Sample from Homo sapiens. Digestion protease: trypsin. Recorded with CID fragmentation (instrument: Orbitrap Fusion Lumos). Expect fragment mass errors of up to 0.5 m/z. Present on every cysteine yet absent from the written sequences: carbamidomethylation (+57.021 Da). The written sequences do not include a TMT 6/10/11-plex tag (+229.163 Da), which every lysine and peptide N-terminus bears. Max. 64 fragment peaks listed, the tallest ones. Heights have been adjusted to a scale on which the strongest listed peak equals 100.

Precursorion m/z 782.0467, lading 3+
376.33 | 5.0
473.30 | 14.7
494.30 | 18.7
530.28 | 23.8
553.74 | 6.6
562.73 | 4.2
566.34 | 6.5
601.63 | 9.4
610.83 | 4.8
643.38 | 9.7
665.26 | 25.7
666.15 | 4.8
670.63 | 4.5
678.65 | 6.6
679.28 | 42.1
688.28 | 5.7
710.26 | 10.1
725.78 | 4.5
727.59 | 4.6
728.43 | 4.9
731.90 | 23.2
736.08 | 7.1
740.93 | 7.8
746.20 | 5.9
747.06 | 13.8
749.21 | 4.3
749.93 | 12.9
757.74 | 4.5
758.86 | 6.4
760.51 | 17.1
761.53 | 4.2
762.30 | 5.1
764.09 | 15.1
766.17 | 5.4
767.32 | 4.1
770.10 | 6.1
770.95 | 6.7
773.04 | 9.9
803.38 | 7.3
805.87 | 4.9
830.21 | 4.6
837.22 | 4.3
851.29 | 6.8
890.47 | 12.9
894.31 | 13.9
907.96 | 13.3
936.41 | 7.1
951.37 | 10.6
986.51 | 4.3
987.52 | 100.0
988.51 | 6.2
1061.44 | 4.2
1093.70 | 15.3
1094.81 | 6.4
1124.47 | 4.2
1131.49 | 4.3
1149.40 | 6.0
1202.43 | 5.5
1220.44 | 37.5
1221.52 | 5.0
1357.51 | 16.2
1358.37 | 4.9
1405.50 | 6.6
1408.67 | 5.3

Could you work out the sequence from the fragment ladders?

The neutral mass calculated from the precursor m/z 782.0467 and charge 3+ is 2343.118 Da.

Take water plus a proton (19.018) as the start and read the y series from the C-terminus:
y1 376.33: +357.31 = K(+229.16)
y2 473.30: +96.97 = P
y3 530.28: +56.98 = G
y4 643.38: +113.10 = L/I
y5 803.38: +160.00 = C(+57.02)
y6 890.47: +87.09 = S
y7 987.52: +97.05 = P
y8 1124.47: +136.95 = H
Going from the last y ion to the whole peptide (MH+): 1219.66 = a stretch of undetermined residues

From a start of one proton (1.007), the b ions read from the N-terminal end:
b ion 766.17: +765.16 = a stretch of undetermined residues
b ion 894.31: +128.14 = Q
b ion 951.37: +57.06 = G
b ion 1149.40: +198.03 = a gap that fits P + T, or V + V (order open)
b ion 1220.44: +71.04 = A
b ion 1357.51: +137.07 = H

These steps get as far as (765.16 Da)QG(198.03 Da)AHPSCLGPK, leaving the gaps open. Leu and Ile weigh the same, so both are written L.

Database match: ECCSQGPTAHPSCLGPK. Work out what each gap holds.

765.16: (+229.16)-EC(+57.02)C(+57.02)S, 765.299 by calculation
198.03: PT, 198.100 by calculation
The peptide's calculated mass is 2343.118 Da.

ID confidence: 99%
Identified fragments: y1 (376.33) | y2 (473.30) | y7²⁺ (494.30) | y3 (530.28) | y8²⁺ (562.73) | b8-H2O²⁺ (566.34) | b9-H2O²⁺ (601.63) | b9²⁺ (610.83) | y4 (643.38) | b10²⁺ or b3 (679.28) | y12²⁺ (725.78) | b12-H2O²⁺ (762.30) | b4 (766.17) | y5 (803.38) | b13²⁺ (851.29) | y6 (890.47) | b5 (894.31) | b14²⁺ (907.96) | b15²⁺ (936.41) | b6 (951.37) | y7 (987.52) | y7+i (988.51) | y8 (1124.47) | b8 (1149.40) | b9-H2O (1202.43) | b9 (1220.44) | b9+i (1221.52) | b10 (1357.51) | b10+i (1358.37)